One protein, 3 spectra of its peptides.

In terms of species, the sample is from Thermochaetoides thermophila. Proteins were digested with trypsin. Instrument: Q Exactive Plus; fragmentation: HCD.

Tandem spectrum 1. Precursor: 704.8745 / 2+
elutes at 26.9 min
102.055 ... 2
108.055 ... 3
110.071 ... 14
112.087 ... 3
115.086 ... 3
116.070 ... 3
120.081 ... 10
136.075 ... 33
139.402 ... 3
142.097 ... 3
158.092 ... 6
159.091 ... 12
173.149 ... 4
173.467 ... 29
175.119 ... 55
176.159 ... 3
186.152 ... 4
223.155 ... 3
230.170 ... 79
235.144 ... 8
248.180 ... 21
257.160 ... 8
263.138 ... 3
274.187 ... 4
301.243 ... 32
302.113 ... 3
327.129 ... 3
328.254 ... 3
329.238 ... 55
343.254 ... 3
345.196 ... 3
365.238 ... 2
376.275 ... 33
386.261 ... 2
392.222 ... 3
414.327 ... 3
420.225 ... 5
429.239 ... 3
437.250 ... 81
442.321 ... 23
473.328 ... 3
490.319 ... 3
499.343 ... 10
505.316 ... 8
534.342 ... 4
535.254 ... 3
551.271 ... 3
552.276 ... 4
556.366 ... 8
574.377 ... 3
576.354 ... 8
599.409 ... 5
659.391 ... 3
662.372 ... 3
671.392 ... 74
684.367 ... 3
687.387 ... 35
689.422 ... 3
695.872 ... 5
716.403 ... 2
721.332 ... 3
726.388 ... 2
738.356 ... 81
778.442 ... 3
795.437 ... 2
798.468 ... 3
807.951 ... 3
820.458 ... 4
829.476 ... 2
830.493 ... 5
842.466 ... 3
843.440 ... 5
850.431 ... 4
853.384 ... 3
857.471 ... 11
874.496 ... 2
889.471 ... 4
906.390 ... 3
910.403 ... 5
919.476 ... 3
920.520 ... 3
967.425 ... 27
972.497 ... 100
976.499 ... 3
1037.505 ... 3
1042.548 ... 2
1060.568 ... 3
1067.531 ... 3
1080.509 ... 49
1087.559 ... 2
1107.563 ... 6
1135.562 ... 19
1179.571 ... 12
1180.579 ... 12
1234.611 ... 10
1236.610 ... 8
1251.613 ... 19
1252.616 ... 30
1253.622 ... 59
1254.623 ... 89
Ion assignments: 112.087 [imm R-NH3], 136.075 [imm Y], 158.092 [y1-NH3], 159.091 [imm W], 175.119 [y1], 230.170 [cleaved tag], 235.144 [int YV-CO], 257.160 [y2-NH3], 263.138 [int YV], 274.187 [y2], 301.243 [a1], 302.113 [int DW], 329.238 [b1], 414.327 [a2], 420.225 [y3-NH3], 437.250 [y3], 442.321 [b2], 499.343 [b3], 535.254 [y4-NH3], 552.276 [y4], 556.366 [b4], 671.392 [b5], 695.872 [prec-H2O++], 721.332 [y5-NH3], 738.356 [y5], 829.476 [a6], 853.384 [y6], 857.471 [b6], 910.403 [y7], 967.425 [y8], 972.497 [b7], 1080.509 [y9], 1107.563 [a8], 1135.562 [b8]
Likeliest peptide: (+229.16)-VLGGDWDYVR (prob. 99%)

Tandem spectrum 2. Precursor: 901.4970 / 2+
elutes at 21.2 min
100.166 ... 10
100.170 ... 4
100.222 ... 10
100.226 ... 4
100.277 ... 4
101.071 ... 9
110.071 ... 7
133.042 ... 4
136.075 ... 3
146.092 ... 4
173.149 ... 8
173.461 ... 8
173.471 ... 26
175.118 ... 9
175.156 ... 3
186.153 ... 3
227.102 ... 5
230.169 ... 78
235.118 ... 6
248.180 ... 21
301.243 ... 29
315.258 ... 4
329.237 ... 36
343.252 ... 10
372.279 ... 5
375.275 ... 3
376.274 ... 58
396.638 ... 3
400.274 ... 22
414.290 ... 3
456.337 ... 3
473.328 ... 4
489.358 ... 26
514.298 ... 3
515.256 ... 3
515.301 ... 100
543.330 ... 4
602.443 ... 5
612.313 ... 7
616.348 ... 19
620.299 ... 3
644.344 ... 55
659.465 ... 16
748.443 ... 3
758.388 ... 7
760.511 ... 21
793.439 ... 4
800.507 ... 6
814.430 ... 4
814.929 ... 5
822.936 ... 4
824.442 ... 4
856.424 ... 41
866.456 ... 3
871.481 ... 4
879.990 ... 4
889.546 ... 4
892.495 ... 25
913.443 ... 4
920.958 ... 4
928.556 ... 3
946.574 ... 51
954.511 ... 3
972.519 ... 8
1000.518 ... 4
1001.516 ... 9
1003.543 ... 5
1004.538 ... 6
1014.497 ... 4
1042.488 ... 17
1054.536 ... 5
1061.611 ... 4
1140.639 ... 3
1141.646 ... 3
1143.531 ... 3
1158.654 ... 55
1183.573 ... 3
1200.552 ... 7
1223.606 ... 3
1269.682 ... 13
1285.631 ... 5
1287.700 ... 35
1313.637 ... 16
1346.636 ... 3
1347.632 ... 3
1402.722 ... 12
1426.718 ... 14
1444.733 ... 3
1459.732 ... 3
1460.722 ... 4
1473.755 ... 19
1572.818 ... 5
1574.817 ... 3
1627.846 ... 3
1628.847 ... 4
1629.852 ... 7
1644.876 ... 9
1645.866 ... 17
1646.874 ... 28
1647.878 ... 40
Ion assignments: 227.102 [int EP], 230.169 [cleaved tag], 301.243 [a1], 329.237 [b1], 372.279 [a2], 376.274 [y1], 400.274 [b2], 489.358 [y2], 515.301 [b3], 602.443 [y3], 616.348 [a4], 644.344 [b4], 659.465 [y4], 760.511 [y5], 856.424 [b6], 889.546 [y6], 892.495 [prec-H2O++], 913.443 [b7], 928.556 [y7-H2O], 946.574 [y7], 1014.497 [a8], 1042.488 [b8], 1140.639 [y9-H2O], 1141.646 [y9-H2O 13C], 1143.531 [b9], 1158.654 [y9], 1200.552 [b10], 1269.682 [y10-H2O], 1287.700 [y10], 1313.637 [b11], 1402.722 [y11], 1426.718 [b12], 1473.755 [y12]
Likeliest peptide: (+229.16)-VADEPDGETGLLK(+229.16) (prob. 99%)

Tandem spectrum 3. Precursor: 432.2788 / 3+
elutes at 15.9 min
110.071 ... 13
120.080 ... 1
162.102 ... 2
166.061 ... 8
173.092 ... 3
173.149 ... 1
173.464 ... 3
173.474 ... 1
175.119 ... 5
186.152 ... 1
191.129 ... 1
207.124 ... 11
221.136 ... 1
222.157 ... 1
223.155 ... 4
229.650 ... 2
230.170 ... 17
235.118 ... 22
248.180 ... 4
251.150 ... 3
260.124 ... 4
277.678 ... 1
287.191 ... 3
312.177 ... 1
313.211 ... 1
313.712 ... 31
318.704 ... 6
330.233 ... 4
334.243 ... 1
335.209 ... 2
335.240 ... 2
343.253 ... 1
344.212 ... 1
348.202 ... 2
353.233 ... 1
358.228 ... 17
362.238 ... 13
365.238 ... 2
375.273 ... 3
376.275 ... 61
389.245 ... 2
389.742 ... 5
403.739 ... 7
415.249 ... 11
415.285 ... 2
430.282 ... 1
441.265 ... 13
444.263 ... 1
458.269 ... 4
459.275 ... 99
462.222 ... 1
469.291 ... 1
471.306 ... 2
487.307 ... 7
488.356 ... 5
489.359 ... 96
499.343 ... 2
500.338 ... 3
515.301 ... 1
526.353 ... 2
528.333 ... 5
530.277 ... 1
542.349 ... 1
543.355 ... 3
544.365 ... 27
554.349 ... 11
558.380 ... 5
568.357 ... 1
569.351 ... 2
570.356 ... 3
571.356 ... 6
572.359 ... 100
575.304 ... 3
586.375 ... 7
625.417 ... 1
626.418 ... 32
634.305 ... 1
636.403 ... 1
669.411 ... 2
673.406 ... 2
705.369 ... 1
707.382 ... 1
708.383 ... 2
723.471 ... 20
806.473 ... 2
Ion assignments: 110.071 [imm H], 173.092 [int AT], 207.124 [int PH-CO], 223.155 [int HL-CO], 230.170 [cleaved tag], 235.118 [int PH], 251.150 [int HL], 287.191 [b1], 313.712 [y3++], 330.233 [a2], 348.202 [int IPH], 358.228 [b2], 362.238 [y4++], 376.275 [y1], 403.739 [b6++], 441.265 [b3-H2O], 459.275 [b3], 489.359 [y2], 544.365 [a4], 554.349 [b4-H2O], 572.359 [b4], 626.418 [y3], 669.411 [b5], 723.471 [y4], 806.473 [b6]
Likeliest peptide: (+229.16)-GATIPHLK(+229.16) (prob. 99%)

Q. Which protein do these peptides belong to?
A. deoxyribose-phosphate aldolase (CTHT_0018420, G0S2T5, Chaetomium thermophilum).

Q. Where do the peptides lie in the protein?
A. VLGGDWDYVR (111-120), VADEPDGETGLLK (135-147), GATIPHLK (195-202).

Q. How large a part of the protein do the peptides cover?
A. Coverage by residue: 31 of 269 (12%).